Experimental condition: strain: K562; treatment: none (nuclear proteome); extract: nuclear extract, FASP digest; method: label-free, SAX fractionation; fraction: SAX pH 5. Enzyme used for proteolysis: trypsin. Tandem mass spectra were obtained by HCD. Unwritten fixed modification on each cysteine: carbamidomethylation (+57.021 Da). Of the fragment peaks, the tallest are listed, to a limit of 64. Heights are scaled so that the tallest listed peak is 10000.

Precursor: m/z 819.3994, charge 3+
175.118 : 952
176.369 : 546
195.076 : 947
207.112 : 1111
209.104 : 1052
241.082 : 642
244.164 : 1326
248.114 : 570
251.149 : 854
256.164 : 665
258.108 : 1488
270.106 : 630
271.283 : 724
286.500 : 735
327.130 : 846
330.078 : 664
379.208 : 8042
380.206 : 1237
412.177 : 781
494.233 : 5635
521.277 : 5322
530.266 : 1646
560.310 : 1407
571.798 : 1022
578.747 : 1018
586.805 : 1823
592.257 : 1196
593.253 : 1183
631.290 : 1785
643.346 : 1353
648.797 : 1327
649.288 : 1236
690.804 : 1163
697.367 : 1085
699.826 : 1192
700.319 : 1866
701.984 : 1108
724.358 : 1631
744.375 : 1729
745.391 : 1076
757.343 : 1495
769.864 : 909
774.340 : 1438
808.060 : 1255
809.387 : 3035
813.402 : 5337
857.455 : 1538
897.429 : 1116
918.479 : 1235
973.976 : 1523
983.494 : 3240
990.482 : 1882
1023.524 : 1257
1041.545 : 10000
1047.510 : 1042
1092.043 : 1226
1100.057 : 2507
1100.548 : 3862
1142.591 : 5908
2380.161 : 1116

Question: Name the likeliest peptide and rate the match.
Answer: QESFEAEKDHITPSLLHN[Deamidated]GFR (0.99)

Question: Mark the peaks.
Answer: y1 at 175.118; b2-NH3 at 241.082; internal HI at 251.149; b2 at 258.108; b3-H2O at 327.130; y3 at 379.208; y4 at 494.233; y9²⁺ at 521.277; y10²⁺ at 571.798; b10-H2O²⁺ at 592.257; y5 at 631.290; b11-H2O²⁺ at 648.797; b11-NH3²⁺ at 649.288; y6 at 744.375; p-H2O³⁺ at 813.402; y7 at 857.455; y16²⁺ at 918.479; y17-H2O²⁺ at 973.976; y9-H2O at 1023.524; y9 at 1041.545; y18-H2O²⁺ at 1047.510; y10 at 1142.591

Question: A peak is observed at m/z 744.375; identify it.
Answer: The peak at m/z 744.375 is the ion y6, which here means the last 6 residues (LHNGFR), charge 1+.

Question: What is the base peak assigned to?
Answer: What appears at m/z 1041.545 is y9, namely the last 9 residues (PSLLHNGFR), charge 1+.

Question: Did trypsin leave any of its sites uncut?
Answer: Number missed: 1, directly after K8.